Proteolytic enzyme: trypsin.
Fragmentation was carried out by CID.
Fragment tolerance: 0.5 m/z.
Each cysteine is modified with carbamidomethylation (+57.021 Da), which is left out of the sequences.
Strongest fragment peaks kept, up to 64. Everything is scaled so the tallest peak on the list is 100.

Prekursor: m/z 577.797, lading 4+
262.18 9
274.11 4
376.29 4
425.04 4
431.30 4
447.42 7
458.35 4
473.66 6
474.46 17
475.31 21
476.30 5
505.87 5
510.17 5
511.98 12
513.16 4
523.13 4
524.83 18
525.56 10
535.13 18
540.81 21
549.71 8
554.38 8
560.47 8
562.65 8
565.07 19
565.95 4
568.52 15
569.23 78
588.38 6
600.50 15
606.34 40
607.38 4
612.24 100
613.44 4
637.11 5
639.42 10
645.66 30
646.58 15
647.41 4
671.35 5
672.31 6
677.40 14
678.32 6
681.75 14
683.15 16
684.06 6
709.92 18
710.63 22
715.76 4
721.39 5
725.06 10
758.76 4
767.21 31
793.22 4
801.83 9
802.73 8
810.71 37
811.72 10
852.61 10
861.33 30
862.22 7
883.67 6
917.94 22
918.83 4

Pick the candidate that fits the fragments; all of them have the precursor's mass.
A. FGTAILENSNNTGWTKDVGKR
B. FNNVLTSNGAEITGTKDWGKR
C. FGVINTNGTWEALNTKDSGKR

Candidate B, FNNVLTSNGAEITGTKDWGKR.

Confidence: 99%
What each peak is:
ion	m/z
b2	262.18
b3	376.29
y8²⁺ or b9²⁺	474.46
b4	475.31
b4 M+1	476.30
y14³⁺	511.98
y9²⁺	524.83
y15³⁺	540.81
b5	588.38
y17³⁺	612.24
b6-H2O	671.35
y12²⁺ or b13²⁺	681.75
y19³⁺	683.15
y13²⁺ or b14²⁺	709.92
y14²⁺	767.21
y15²⁺	810.71
y16²⁺	861.33
y17²⁺	917.94